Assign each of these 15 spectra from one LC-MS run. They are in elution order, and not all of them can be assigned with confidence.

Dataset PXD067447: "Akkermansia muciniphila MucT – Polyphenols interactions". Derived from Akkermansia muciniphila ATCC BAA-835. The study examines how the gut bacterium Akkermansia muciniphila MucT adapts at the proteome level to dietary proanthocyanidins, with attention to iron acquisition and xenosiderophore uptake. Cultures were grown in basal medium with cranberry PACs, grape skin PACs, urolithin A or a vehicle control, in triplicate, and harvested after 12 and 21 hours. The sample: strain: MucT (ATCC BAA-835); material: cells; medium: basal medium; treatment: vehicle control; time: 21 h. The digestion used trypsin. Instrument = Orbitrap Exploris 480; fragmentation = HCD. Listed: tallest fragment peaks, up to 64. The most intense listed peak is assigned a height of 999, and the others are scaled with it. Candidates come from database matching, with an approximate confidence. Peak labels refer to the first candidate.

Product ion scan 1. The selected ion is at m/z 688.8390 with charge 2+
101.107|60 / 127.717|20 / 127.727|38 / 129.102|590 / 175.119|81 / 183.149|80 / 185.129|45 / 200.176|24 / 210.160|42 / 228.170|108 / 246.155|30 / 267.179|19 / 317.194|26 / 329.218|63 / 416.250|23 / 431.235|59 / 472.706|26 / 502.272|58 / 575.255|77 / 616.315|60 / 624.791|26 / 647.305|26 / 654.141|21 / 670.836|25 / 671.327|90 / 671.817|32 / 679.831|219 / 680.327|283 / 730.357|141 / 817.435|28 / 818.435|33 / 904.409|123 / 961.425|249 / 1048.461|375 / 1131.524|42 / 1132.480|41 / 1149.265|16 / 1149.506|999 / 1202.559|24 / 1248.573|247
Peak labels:
  175.119 y(1)
  246.155 y(2)
  317.194 y(3)
  431.235 y(4)
  502.272 y(5)
  616.315 y(6)
  730.357 y(7)
  904.409 y(8)
  961.425 y(9)
  1048.461 y(10)
  1149.506 y(11)
  575.255 y(11)^2+
  1248.573 y(12)
  624.791 y(12)^2+
  228.170 b(2)
  329.218 b(3)
  416.250 b(4)
  1131.524 b(11)
  1202.559 b(12)
  472.706 y(9)-NH3^2+
  1132.480 y(11)-NH3
  210.160 b(2)-H2O
  101.107 a(1)
  200.176 a(2)
  679.831 precursor-H2O^2+
  680.327 precursor-NH3^2+
Putative peptide: KVTSGC(+71.04)NNANAAR, probability 90%
PTMs: propionamide on C6
Order not fixed by the main ion series: none

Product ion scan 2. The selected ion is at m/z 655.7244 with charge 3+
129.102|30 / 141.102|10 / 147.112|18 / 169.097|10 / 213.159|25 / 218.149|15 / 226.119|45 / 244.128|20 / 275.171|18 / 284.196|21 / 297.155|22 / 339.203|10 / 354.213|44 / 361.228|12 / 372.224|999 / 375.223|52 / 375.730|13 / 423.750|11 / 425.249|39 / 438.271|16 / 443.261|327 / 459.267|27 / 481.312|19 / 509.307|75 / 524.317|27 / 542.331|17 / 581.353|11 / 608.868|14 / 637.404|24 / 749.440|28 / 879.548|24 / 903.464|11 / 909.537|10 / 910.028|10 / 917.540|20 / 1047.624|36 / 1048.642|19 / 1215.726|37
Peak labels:
  147.112 y(1)
  879.548 y(8)
  1047.624 y(10)
  524.317 y(10)^2+
  1215.726 y(12)
  581.353 b(5)
  749.440 b(7)
  375.223 b(7)^2+
  423.750 b(8)^2+
  917.540 b(9)
  459.267 b(9)^2+
  909.537 b(18)^2+
  129.102 y(1)-H2O
  910.028 y(18)-NH3^2+
  218.149 b(4)-H2O^2+
Putative peptide: KRAPQPAPAPAPSRPVPVK isolated at M+1, probability 90%
PTMs: none
Order not fixed by the main ion series: K1-Q5, P6-A7, P10-A11, P12-V18

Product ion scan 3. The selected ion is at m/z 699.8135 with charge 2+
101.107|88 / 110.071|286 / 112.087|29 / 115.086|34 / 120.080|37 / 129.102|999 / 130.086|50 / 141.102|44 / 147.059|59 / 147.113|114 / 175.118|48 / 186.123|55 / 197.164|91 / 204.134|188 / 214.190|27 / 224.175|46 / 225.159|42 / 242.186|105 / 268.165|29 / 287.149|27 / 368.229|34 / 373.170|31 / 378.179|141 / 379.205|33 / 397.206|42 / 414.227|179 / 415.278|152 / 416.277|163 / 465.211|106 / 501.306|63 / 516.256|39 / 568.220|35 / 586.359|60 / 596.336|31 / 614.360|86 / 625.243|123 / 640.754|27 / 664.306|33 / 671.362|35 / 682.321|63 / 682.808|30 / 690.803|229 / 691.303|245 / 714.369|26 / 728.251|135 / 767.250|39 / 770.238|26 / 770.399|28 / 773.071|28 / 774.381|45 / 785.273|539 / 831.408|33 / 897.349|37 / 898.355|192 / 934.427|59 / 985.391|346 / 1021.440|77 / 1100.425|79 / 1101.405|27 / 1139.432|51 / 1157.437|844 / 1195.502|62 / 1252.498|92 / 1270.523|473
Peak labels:
  147.113 y(1)
  204.134 y(2)
  378.179 y(3)
  465.211 y(4)
  568.220 y(5)
  625.243 y(6)
  728.251 y(7)
  785.273 y(8)
  898.355 y(9)
  985.391 y(10)
  1100.425 y(11)
  1157.437 y(12)
  1270.523 y(13)
  242.186 b(2)
  614.360 b(6)
  671.362 b(7)
  774.381 b(8)
  831.408 b(9)
  1021.440 b(11)
  1195.502 b(12)
  1252.498 b(13)
  129.102 y(1)-H2O
  130.086 y(1)-NH3
  186.123 y(2)-H2O
  1139.432 y(12)-H2O
  224.175 b(2)-H2O
  225.159 b(2)-NH3
  397.206 b(4)-NH3
  596.336 b(6)-H2O
  101.107 a(1)
  214.190 a(2)
  586.359 a(6)
  690.803 precursor-H2O^2+
  691.303 precursor-NH3^2+
  373.170 internal-LGDS
Putative peptide: KLGDSLGCGCSC(+71.04)GK, probability 90%
PTMs: propionamide on C12
Order not fixed by the main ion series: none

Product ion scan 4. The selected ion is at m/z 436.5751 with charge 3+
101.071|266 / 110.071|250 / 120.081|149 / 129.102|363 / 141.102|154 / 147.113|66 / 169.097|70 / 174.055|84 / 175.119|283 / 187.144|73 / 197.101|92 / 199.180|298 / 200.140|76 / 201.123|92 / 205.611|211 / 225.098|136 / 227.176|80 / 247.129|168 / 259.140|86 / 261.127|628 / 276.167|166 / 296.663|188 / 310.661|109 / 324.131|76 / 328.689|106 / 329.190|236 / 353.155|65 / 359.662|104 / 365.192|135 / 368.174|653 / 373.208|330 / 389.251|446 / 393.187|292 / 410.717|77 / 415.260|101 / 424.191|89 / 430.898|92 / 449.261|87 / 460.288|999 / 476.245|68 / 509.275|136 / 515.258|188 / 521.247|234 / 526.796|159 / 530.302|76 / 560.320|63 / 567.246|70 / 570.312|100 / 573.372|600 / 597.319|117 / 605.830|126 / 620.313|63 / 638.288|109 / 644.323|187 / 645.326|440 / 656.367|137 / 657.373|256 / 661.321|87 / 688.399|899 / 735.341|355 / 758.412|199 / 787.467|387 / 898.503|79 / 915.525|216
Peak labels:
  175.119 y(1)
  276.167 y(2)
  389.251 y(3)
  460.288 y(4)
  573.372 y(5)
  688.399 y(6)
  787.467 y(7)
  915.525 y(8)
  526.796 y(9)^2+
  570.312 y(10)^2+
  605.830 y(11)^2+
  169.097 b(2)
  393.187 b(4)
  521.247 b(5)
  261.127 b(5)^2+
  620.313 b(6)
  310.661 b(6)^2+
  735.341 b(7)
  368.174 b(7)^2+
  259.140 y(2)-NH3
  898.503 y(8)-NH3
  449.261 y(8)-H2O^2+
  597.319 y(11)-NH3^2+
  359.662 b(7)-NH3^2+
  141.102 a(2)
  365.192 a(4)
  430.898 precursor-NH3^3+
  225.098 internal-SH
  353.155 internal-SHQ
  424.191 internal-ASHQ
  101.071 Q immonium
  110.071 H immonium
Putative peptide: PASHQVDIALTR, probability 99%
PTMs: none
Order not fixed by the main ion series: none

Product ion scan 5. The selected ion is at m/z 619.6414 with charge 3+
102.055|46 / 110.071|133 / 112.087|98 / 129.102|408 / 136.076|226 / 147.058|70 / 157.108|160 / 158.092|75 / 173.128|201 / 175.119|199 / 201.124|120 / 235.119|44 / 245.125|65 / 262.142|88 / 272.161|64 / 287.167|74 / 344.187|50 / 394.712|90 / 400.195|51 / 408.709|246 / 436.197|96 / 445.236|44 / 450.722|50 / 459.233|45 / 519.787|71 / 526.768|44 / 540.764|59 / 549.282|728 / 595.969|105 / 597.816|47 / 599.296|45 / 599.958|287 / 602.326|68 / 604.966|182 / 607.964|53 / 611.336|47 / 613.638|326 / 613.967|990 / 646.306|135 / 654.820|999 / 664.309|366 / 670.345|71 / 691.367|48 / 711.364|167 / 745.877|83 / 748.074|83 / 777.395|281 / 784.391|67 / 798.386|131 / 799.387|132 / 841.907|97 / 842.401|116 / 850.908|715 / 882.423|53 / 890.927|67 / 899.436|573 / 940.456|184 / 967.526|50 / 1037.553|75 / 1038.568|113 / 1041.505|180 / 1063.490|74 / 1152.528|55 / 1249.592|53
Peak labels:
  175.119 y(1)
  436.197 y(3)
  549.282 y(4)
  664.309 y(5)
  777.395 y(6)
  940.456 y(7)
  1041.505 y(8)
  850.908 y(13)^2+
  287.167 b(4)^2+
  344.187 b(5)^2+
  408.709 b(6)^2+
  459.233 b(7)^2+
  540.764 b(8)^2+
  654.820 b(10)^2+
  711.364 b(11)^2+
  798.386 b(12)^2+
  841.907 b(13)^2+
  157.108 y(1)-H2O
  158.092 y(1)-NH3
  245.125 y(2)-NH3
  1152.528 y(9)-H2O
  842.401 y(13)-NH3^2+
  400.195 b(3)-NH3
  670.345 b(5)-NH3
  799.387 b(6)-NH3
  450.722 b(7)-NH3^2+
  1063.490 b(8)-NH3
  613.638 precursor-H2O^3+
  613.967 precursor-NH3^3+
  102.055 E immonium
  112.087 R-NH3 immonium
  136.076 Y immonium
Putative peptide: RPYRNETYLDLC(+71.04)SR, probability 75%; alternatively something else, probability 25%

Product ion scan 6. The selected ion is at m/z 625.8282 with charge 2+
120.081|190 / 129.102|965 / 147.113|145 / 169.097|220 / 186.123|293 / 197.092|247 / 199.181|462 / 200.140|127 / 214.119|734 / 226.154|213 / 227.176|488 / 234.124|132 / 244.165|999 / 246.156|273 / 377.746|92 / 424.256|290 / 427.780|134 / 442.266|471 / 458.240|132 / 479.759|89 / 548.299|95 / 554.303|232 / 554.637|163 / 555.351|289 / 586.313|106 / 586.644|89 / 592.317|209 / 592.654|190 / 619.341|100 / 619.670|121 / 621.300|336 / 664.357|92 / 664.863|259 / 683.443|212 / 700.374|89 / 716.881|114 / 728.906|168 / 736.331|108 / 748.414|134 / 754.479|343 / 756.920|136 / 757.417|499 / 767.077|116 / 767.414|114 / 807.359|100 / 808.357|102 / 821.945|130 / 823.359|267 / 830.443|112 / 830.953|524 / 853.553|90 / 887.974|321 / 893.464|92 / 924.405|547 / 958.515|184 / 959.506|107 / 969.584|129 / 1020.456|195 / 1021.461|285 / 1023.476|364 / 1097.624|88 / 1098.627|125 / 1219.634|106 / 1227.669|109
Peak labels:
  246.156 y(2)
  458.240 y(4)
  621.300 y(5)
  736.331 y(6)
  823.359 y(7)
  924.405 y(8)
  1023.476 y(9)
  227.176 b(2)
  199.181 a(2)
Putative peptide: LLVTSDYPDAR isolated at M+1, probability 99%
PTMs: none
Order not fixed by the main ion series: P8-D9, A10-R11

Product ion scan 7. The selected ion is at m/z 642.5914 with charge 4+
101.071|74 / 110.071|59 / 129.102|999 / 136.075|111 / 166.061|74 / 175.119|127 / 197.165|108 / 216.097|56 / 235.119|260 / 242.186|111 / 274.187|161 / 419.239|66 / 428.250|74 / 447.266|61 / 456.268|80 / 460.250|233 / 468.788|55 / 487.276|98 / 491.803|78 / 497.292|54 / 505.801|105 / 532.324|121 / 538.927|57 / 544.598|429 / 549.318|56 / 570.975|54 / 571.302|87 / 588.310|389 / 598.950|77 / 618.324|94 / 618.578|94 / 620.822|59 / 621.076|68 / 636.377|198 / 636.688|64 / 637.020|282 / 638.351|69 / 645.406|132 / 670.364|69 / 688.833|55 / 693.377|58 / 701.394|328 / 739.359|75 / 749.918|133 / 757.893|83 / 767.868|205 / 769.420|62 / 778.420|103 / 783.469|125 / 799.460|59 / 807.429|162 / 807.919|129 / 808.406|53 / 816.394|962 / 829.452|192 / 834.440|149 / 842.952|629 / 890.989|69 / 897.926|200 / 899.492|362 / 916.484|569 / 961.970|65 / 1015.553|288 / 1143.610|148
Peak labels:
  175.119 y(1)
  487.276 y(8)^2+
  688.833 y(11)^2+
  739.359 y(12)^2+
  767.868 y(13)^2+
  816.394 y(14)^2+
  544.598 y(14)^3+
  897.926 y(15)^2+
  598.950 y(15)^3+
  961.970 y(16)^2+
  778.420 y(20)^3+
  618.324 y(21)^4+
  235.119 b(2)
  419.239 b(4)
  532.324 b(5)
  645.406 b(6)
  468.788 b(8)^2+
  110.071 H immonium
  136.075 Y immonium
  618.578 y(21)^4+ 13C
Putative peptide: PHALLLKYPGTNC(+71.04)DVETERALR, probability 70%; alternatively something else, probability 30%

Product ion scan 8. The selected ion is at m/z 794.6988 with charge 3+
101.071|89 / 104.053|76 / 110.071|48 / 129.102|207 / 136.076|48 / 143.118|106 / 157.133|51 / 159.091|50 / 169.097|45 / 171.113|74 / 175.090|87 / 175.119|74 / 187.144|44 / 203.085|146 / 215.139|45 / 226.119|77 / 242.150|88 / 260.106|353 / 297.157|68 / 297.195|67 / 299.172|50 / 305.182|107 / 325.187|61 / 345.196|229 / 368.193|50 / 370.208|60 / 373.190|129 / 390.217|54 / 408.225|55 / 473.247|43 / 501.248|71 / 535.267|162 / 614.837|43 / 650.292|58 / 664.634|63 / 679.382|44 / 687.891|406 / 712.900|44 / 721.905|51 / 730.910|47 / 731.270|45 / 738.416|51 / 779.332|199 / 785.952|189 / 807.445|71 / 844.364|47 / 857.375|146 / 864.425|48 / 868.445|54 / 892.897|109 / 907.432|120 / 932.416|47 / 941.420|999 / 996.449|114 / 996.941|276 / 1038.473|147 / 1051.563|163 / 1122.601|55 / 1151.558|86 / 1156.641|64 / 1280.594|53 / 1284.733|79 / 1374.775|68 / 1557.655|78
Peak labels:
  175.119 y(1)
  535.267 y(5)
  650.292 y(6)
  779.332 y(7)
  907.432 y(8)
  1038.473 y(9)
  1151.558 y(10)
  1280.594 y(11)
  1557.655 y(13)
  857.375 y(15)^2+
  892.897 y(16)^2+
  941.420 y(17)^2+
  203.085 b(2)
  260.106 b(3)
  373.190 b(4)
  501.248 b(5)
  932.416 y(17)-H2O^2+
  996.449 y(18)-H2O^2+
  996.941 y(18)-NH3^2+
  175.090 a(2)
  345.196 a(4)
  143.118 internal-GL-CO
  169.097 internal-PA
  171.113 internal-GL
  226.119 internal-QP
  242.150 internal-LQ
  297.157 internal-QPA
  299.172 internal-GLQ
  325.187 internal-PAGV
  370.208 internal-AGLQ
  101.071 Q immonium
  104.053 M immonium
Putative peptide: MAGLQPAGVCC(+71.04)EIMKEDGTMAR, probability 75%; alternatively something else, probability 25%

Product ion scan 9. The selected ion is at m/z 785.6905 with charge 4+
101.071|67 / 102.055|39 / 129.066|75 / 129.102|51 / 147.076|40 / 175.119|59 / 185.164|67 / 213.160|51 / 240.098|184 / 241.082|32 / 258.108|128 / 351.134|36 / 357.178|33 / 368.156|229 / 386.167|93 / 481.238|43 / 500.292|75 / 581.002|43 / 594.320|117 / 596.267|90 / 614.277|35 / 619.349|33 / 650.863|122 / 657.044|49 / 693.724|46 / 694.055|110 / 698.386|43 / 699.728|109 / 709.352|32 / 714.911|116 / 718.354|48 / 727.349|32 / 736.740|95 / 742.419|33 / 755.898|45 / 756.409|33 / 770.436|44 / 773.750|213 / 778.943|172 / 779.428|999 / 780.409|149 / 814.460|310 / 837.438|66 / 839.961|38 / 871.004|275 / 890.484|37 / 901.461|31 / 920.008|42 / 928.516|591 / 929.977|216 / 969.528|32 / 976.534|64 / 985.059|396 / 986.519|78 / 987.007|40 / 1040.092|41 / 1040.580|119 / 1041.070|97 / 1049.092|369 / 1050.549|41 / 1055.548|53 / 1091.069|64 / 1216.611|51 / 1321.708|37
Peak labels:
  175.119 y(1)
  698.386 y(12)^2+
  755.898 y(13)^2+
  837.438 y(14)^2+
  901.461 y(15)^2+
  929.977 y(16)^2+
  986.519 y(17)^2+
  1050.549 y(18)^2+
  213.160 b(2)
  814.460 b(15)^2+
  185.164 a(2)
  101.071 Q immonium
  102.055 E immonium
Putative peptide: IVVGKPIPFSQLGQYDSDEAIVSHLRLR isolated at M+2, probability 90%
PTMs: none
Order not fixed by the main ion series: I1-V2, V3-S10, S17-L27

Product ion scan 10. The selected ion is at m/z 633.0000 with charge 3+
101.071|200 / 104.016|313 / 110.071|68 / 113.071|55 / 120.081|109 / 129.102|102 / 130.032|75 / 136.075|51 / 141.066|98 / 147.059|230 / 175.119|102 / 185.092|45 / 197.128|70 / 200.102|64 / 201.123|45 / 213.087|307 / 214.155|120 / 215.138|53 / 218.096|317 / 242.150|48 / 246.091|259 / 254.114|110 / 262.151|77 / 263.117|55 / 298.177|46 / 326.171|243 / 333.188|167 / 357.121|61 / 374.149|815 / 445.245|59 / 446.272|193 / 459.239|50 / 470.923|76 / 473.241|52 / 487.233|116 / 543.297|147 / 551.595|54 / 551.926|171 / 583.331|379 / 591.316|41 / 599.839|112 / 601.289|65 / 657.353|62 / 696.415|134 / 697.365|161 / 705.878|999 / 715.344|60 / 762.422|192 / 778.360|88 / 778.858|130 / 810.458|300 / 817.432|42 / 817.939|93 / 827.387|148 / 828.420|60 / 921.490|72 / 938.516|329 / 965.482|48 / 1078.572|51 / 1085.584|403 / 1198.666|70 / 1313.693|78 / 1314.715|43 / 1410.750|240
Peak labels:
  175.119 y(1)
  262.151 y(2)
  333.188 y(3)
  446.272 y(4)
  583.331 y(5)
  696.415 y(6)
  810.458 y(7)
  938.516 y(8)
  1085.584 y(9)
  543.297 y(9)^2+
  1198.666 y(10)
  599.839 y(10)^2+
  1313.693 y(11)
  657.353 y(11)^2+
  1410.750 y(12)
  705.878 y(12)^2+
  762.422 y(13)^2+
  246.091 b(2)
  374.149 b(3)
  487.233 b(4)
  921.490 y(8)-NH3
  697.365 y(12)-NH3^2+
  817.939 y(14)-NH3^2+
  357.121 b(3)-NH3
  147.059 a(1)
  218.096 a(2)
  459.239 a(4)
  185.092 internal-PD-CO
  200.102 internal-AQ
  213.087 internal-PD
  214.155 internal-QL-CO
  242.150 internal-QL
  326.171 internal-LPD
  473.241 internal-PDIF
  715.344 internal-PDIFQN
  101.071 Q immonium
  110.071 H immonium
  120.081 F immonium
Putative peptide: C(+71.04)AQLPDIFQNIHLASR, probability 70%; alternatively something else, probability 30%

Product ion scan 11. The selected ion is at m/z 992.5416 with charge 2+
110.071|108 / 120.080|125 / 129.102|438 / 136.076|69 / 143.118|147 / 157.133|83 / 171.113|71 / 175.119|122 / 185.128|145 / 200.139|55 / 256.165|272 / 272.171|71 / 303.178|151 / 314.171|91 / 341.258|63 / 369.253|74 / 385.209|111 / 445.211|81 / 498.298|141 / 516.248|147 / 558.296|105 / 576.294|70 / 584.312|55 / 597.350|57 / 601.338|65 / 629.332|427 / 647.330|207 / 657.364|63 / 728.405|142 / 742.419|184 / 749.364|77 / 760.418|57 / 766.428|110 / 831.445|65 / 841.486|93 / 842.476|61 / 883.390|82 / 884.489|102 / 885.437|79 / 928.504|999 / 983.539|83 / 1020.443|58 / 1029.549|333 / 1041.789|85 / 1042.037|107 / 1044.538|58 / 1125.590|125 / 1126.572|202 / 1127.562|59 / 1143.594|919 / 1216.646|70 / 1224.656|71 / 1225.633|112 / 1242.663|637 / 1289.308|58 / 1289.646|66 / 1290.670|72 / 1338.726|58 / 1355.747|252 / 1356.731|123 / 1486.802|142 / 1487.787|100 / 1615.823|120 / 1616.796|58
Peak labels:
  175.119 y(1)
  576.294 y(4)
  647.330 y(5)
  760.418 y(6)
  831.445 y(7)
  928.504 y(8)
  1029.549 y(9)
  1143.594 y(10)
  1242.663 y(11)
  1355.747 y(12)
  1486.802 y(13)
  1615.823 y(14)
  185.128 b(2)
  256.165 b(3)
  369.253 b(4)
  498.298 b(5)
  629.332 b(6)
  742.419 b(7)
  841.486 b(8)
  1224.656 b(12)
  1125.590 y(10)-H2O
  1126.572 y(10)-NH3
  1225.633 y(11)-NH3
  1338.726 y(12)-NH3
  157.133 a(2)
  341.258 a(4)
  601.338 a(6)
  983.539 precursor-H2O^2+
  314.171 internal-AIE
  445.211 internal-AIEM
Putative peptide: ALAIEMLVNTPAIANC(+71.04)IR, probability 70%; alternatively something else, probability 30%

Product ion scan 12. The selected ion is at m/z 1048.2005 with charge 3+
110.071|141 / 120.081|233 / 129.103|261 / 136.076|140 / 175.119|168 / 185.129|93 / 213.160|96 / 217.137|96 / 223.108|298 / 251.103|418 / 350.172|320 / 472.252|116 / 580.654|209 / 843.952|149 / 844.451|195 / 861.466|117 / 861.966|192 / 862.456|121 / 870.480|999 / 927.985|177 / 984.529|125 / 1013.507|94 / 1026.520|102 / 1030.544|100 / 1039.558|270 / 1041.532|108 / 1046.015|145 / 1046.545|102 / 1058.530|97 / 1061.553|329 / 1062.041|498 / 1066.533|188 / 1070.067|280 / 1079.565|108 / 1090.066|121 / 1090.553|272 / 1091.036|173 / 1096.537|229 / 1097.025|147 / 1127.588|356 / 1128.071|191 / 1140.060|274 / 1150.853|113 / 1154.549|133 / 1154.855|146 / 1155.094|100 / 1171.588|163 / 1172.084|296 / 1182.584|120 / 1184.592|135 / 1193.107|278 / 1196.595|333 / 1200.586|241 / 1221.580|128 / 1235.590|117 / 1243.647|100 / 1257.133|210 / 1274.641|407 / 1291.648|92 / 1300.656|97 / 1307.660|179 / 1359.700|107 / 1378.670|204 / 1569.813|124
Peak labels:
  175.119 y(1)
  472.252 y(4)
  1058.530 y(9)
  1569.813 y(13)
  1013.507 y(17)^2+
  1062.041 y(18)^2+
  1090.553 y(19)^2+
  1172.084 y(20)^2+
  1257.133 y(22)^2+
  1307.660 y(23)^2+
  1171.588 b(21)^2+
  1041.532 y(9)-NH3
  1196.595 b(12)-H2O
  217.137 a(2)
  136.076 Y immonium
Putative peptide: MLNGLTGIYGPPMN(+0.98)LPDWIEKESLPAER, probability 70%; alternatively something else, probability 30%

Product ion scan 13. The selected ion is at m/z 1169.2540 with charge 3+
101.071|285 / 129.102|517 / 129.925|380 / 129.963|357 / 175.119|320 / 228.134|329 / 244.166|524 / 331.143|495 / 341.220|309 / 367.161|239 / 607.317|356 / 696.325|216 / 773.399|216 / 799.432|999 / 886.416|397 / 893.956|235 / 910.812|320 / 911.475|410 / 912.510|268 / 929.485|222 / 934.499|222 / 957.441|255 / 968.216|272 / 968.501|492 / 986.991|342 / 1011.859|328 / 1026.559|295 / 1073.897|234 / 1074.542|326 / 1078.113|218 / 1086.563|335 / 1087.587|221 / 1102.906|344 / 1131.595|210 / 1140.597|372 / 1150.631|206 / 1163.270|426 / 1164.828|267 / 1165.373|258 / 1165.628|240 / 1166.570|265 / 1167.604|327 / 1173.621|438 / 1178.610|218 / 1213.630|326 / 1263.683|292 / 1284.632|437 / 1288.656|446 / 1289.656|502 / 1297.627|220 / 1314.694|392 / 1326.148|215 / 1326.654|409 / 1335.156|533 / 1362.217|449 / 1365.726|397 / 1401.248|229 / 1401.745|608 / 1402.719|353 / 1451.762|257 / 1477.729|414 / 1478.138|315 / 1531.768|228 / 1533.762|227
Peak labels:
  175.119 y(1)
  799.432 y(7)
  912.510 y(8)
  1026.559 y(9)
  1173.621 y(10)
  1288.656 y(11)
  1401.745 y(12)
  331.143 b(3)
  893.956 b(16)^2+
  929.485 b(17)^2+
  986.991 b(18)^2+
  1166.570 b(21)^2+
  1086.563 y(19)-H2O^2+
  1297.627 b(12)-H2O
  101.071 Q immonium
  1289.656 y(11) 13C
Putative peptide: AMQIDEAKADQ(+0.98)ITEKLADMLDFNLPEAVVER isolated at M+1, probability 45%; alternatively AMQIDEAKADQITEKLADMLDFNLPEAVVER isolated at M+2, probability 40%
Deamidation and a 13C precursor both add about 1 Da.

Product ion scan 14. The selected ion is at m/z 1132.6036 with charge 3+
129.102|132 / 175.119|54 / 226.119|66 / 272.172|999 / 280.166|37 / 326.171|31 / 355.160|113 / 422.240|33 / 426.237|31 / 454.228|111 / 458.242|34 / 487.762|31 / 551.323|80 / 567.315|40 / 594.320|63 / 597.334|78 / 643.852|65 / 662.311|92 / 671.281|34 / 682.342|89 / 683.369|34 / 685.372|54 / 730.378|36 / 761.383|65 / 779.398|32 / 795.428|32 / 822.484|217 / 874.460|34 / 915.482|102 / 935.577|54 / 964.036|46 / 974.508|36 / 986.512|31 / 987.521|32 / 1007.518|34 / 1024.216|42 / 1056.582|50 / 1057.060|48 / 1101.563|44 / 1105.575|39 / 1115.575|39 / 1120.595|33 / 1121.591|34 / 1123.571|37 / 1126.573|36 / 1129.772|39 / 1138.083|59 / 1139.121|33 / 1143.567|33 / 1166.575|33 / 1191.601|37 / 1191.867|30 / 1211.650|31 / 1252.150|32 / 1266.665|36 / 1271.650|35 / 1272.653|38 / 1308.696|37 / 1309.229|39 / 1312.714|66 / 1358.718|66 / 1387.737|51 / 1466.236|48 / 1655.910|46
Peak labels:
  175.119 y(1)
  272.172 y(2)
  597.334 y(5)
  822.484 y(7)
  935.577 y(8)
  1312.714 y(11)
  964.036 y(17)^2+
  1056.582 y(20)^2+
  1252.150 y(23)^2+
  1308.696 y(24)^2+
  326.171 b(3)
  779.398 b(7)
  1007.518 b(9)
  1120.595 b(10)
  662.311 b(6)-H2O
  761.383 b(7)-H2O
  874.460 b(8)-H2O
  1126.573 precursor-NH3^3+
  226.119 internal-PQ
  355.160 internal-PQE
  422.240 internal-PVPQ
  454.228 internal-VPQE
  551.323 internal-PKPID
  567.315 internal-PQEVI
  682.342 internal-PQEVID
  1121.591 b(10) 13C
Putative peptide: EPVPQEVIDLYGGAPLSFGIDYVIPKPIDPR isolated at M+1, probability 90%
PTMs: none
Order not fixed by the main ion series: E1-V3, P4-V7, G12-A14, P15-I20, D21-V23, P25-K26, P27-D29

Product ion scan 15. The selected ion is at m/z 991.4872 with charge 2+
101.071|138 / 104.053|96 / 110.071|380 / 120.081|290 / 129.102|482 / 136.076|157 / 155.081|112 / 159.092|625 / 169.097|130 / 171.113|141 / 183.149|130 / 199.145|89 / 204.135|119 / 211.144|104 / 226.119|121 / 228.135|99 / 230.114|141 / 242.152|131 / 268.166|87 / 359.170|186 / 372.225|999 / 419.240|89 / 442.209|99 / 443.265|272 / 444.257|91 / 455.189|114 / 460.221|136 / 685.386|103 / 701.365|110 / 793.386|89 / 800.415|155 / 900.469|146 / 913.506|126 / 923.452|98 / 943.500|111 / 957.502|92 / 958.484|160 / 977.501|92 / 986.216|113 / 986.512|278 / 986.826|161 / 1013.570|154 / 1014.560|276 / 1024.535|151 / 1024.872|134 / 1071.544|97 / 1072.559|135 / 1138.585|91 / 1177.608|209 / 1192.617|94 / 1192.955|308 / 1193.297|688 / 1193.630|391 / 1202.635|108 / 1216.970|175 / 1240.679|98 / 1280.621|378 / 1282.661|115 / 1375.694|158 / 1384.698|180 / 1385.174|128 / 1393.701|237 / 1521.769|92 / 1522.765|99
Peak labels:
  204.135 y(2)
  372.225 y(4)
  443.265 y(5)
  685.386 y(7)
  800.415 y(8)
  913.506 y(9)
  1014.560 y(10)
  1177.608 y(11)
  1280.621 y(12)
  1393.701 y(13)
  1521.769 y(14)
  359.170 b(3)
  460.221 b(4)
  701.365 b(6)
  129.102 y(1)-H2O
  1375.694 y(13)-H2O
  155.081 b(2)-H2O
  442.209 b(4)-H2O
  226.119 internal-PAG
  101.071 Q immonium
  136.076 Y immonium
  159.092 W immonium
  1522.765 y(14) 13C
Putative peptide: TAWTQLCYTLDELAPAGK isolated at M+1, probability 98%
PTMs: none
Order not fixed by the main ion series: T1-W3, E12-L13, P15-A16, G17-K18